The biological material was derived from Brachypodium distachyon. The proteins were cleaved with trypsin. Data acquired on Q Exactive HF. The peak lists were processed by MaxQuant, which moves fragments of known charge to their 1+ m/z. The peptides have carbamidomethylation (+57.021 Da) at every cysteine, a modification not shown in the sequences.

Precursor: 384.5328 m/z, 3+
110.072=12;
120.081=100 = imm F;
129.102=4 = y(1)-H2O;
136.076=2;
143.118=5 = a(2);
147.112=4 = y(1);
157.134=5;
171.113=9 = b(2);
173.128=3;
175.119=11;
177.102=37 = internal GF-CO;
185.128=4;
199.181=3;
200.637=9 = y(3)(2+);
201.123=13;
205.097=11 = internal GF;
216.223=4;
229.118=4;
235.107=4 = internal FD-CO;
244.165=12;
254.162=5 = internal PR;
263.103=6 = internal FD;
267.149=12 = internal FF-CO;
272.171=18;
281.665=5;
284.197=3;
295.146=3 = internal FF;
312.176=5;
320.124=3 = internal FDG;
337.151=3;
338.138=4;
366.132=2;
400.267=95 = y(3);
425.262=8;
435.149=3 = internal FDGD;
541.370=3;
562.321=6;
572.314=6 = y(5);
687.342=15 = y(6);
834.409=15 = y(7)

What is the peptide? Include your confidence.
LGFFDGDPRK (99%)

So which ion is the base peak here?
Peak m/z 120.081 -> imm F: the immonium ion of phenylalanine.

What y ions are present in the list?
y1, y3, y5, y6 and y7.